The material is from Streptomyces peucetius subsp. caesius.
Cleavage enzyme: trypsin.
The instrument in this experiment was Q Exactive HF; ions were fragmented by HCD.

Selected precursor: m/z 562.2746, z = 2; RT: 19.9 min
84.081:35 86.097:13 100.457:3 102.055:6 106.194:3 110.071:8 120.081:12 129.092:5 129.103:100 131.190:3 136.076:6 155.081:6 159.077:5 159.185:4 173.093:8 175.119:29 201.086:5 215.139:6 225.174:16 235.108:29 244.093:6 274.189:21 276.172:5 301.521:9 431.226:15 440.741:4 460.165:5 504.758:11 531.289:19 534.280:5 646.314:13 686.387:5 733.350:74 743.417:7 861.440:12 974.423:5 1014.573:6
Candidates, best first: {"DFKSDQEVR": 0.99}
Calculated monoisotopic mass: 1122.5306 Da
Mass error: +3.6 ppm
Intensity explained: 56%
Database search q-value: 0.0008
From protein: 2-oxoacid:ferredoxin oxidoreductase subunit beta (OGH68_21400, A0ABY6I9R9)
Position in protein: 19-27
Species: Streptomyces peucetius
Fragment annotation: 84.081: imm. K-NH3; 102.055: imm. E; 120.081: imm. F; 175.119: y(1); 235.108: a(2); 244.093: internal-DQ; 274.189: y(2); 276.172: internal-FK; 431.226: y(7)++; 460.165: internal-SDQE; 504.758: y(8)++; 531.289: y(4); 646.314: y(5); 733.350: y(6); 861.440: y(7)